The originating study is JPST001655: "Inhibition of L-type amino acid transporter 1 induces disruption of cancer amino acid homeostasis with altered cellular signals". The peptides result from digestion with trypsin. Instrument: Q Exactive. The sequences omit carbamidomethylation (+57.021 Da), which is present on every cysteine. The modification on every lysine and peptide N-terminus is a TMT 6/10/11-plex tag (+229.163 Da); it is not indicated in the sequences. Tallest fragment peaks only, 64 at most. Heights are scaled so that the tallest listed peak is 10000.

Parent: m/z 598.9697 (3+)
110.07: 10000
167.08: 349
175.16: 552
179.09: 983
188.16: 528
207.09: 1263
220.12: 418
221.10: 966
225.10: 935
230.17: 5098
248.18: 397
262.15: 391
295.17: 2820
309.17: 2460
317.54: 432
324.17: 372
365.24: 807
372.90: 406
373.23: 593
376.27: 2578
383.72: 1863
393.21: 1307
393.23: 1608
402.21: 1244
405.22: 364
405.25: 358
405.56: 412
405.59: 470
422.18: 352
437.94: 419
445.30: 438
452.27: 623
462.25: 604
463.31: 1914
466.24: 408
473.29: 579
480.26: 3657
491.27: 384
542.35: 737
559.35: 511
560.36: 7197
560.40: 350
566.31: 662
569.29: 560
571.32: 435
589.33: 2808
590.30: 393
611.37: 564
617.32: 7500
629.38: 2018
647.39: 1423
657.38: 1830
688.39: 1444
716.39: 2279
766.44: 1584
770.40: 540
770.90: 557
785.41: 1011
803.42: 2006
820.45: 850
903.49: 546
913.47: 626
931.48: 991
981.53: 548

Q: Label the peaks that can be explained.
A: y1 +K (376.27), y2 +S (463.31), y3 +P (560.36), b1 +Y (393.23), b2 +S (480.26), b3 +H (617.32), b3++ (309.17), b4 +V (716.39), b5 +S (803.42), b5++ (402.21), b6 +Q (931.48), b6++ (466.24), y2-H2O (445.30), y3-H2O (542.35), y4-H3PO4 (629.38), y5-H3PO4 (766.44), y5-H3PO4++ (383.72), y7-H3PO4 (981.53), y7-H3PO4++ (491.27), b2-H2O (462.25), b5-H2O (785.41), b5-H2O++ (393.21), b6-H2O (913.47), b8-H3PO4++ (569.29), a1 (365.24), a2 (452.27), a3 (589.33), a4 (688.39), a6 (903.49), p-H3PO4+++ (566.31), internal-SH-H2O (207.09), internal-SH (225.10), internal-SHV (324.17), H immonium (110.07), whole tag (230.17)

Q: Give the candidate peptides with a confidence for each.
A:
  YSHVSQHS[+79.9663]PSK	very high